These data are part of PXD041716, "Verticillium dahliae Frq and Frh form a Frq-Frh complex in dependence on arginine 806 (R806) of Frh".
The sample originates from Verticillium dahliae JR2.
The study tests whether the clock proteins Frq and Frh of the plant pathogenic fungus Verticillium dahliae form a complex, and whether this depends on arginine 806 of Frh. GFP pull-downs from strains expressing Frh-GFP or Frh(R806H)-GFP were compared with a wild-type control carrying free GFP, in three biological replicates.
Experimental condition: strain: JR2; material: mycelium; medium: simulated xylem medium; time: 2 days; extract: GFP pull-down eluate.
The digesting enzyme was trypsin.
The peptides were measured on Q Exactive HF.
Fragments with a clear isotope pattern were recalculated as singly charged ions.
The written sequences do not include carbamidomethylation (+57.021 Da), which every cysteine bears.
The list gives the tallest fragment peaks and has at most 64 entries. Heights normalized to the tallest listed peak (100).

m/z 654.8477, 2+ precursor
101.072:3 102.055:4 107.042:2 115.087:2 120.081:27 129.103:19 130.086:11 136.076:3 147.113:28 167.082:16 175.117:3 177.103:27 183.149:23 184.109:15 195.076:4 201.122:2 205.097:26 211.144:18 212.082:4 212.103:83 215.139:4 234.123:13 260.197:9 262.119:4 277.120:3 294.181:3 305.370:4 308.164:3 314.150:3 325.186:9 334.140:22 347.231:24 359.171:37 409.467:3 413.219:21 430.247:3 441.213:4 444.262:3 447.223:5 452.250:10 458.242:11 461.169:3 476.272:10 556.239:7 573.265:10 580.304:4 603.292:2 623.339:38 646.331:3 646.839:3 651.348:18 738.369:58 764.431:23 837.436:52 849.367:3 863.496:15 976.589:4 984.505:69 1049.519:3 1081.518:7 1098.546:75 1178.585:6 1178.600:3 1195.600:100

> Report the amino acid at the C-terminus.
Lysine (K)

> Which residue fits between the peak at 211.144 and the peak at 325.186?
Difference 114.042, in line with asparagine (N) (residue mass 114.043).

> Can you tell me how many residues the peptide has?
The peptide is 11 residues long.

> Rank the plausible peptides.
IPNFVDFESLK [high, 99%]

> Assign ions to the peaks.
E immonium: 102.055
F immonium: 120.081
y1-H2O: 129.103
y1-NH3: 130.086
y1: 147.113
a2: 183.149
int PN-CO: 184.109
int SL: 201.122
b2: 211.144
int PN: 212.103
int NF-CO: 234.123
y2: 260.197
int NF: 262.119
int FE: 277.120
b3-NH3: 308.164
b3: 325.186
y3: 347.231
int PNF: 359.171
int PNFV: 458.242
y4: 476.272
int PNFVD: 573.265
y5: 623.339
p-NH3++: 646.331
y6: 738.369
y7: 837.436
y8: 984.505
y9-NH3: 1081.518
y9: 1098.546
y10: 1195.600